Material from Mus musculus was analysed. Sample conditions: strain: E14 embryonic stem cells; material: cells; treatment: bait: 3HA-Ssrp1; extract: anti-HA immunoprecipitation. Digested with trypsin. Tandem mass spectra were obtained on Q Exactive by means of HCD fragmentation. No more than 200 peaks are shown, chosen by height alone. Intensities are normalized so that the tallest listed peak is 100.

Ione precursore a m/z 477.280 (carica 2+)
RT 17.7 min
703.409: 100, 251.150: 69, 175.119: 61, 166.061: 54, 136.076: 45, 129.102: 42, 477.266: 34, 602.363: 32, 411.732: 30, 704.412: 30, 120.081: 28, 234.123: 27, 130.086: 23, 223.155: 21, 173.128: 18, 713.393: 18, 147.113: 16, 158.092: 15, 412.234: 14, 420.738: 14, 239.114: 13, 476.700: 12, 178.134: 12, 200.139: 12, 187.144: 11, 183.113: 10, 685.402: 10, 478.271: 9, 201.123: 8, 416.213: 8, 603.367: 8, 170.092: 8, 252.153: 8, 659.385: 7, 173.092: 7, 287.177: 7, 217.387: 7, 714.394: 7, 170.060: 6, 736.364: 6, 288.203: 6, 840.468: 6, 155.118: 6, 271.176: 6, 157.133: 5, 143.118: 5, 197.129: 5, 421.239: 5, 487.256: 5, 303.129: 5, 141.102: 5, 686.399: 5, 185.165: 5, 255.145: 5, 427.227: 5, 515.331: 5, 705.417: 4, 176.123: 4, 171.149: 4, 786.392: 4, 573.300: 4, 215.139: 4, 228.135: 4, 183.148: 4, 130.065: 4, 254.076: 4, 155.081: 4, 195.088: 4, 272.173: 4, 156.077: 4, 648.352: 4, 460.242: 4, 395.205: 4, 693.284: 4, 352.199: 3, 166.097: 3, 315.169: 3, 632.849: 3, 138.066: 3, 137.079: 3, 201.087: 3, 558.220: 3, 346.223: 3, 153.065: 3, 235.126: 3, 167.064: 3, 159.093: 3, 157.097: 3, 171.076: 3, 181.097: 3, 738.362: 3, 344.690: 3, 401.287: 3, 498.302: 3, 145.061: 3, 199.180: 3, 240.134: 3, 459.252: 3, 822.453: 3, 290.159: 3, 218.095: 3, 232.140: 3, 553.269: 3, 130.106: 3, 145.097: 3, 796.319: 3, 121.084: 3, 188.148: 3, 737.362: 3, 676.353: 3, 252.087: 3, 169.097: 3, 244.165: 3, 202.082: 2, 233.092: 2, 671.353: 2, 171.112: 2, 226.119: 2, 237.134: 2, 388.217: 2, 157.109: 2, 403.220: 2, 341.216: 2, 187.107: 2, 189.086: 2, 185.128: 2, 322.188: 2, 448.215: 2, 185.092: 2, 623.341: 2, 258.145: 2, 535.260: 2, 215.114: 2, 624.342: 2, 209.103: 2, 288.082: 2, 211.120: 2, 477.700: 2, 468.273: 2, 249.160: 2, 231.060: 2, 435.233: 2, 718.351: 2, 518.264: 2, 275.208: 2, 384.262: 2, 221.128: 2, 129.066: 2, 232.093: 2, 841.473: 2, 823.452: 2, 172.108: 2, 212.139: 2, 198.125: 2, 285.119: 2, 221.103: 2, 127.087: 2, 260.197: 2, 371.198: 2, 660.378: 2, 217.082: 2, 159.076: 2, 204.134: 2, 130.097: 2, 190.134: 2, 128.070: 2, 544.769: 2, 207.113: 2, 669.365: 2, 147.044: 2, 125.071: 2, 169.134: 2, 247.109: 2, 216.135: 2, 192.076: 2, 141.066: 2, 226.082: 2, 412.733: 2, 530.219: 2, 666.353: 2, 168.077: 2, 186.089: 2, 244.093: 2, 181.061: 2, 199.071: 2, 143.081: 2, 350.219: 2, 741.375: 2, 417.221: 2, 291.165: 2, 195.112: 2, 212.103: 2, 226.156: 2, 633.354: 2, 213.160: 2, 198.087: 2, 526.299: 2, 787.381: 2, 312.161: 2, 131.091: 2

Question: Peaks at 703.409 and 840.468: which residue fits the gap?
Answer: The gap comes to 137.059. The residue that fits is histidine (H), residue mass 137.059.

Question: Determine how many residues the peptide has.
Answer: It has 8 residues.

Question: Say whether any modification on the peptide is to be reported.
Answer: No modification to report.

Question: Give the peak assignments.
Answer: 175.12 (y1 +R); 288.20 (y2 +I); 401.29 (y3 +L); 515.33 (y4 +N); 602.36 (y5 +S); 703.41 (y6 +T); 840.47 (y7 +H); 420.74 (y7²⁺); 251.15 (b2 +IH); 352.20 (b3 +T); 553.27 (b5 +SN); 666.35 (b6 +L); 157.11 (y1-H2O); 158.09 (y1-NH3); 271.18 (y2-NH3); 384.26 (y3-NH3); 498.30 (y4-NH3); 685.40 (y6-H2O); 822.45 (y7-H2O); 411.73 (y7-H2O²⁺); 535.26 (b5-H2O); 648.35 (b6-H2O); 223.16 (a2); 468.27 (prec-H2O²⁺); 285.12 (internal TSN-H2O); 303.13 (internal TSN); 315.17 (internal SNL); 341.22 (internal NLI); 416.21 (internal TSNL); 176.12 (y1+i); 252.15 (b2+i); 412.23 (y7-H2O²⁺+i); 412.73 (y7-H2O²⁺+2i); 421.24 (y7²⁺+i); 603.37 (y5+i); 686.40 (y6-H2O+i); 704.41 (y6+i); 705.42 (y6+2i); 823.45 (y7-H2O+i); 841.47 (y7+i)

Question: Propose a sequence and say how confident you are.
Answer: IHTSNLIR [almost certain]

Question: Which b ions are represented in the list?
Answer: b2, b3, b5 and b6.

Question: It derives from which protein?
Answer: Tyrosyl-DNA phosphodiesterase 1 (Tdp1, Q8BJ37), residues 280 to 287.

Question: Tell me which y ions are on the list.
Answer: y1, y2, y3, y4, y5, y6 and y7.

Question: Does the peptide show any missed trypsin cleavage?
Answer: Missed cleavages: none.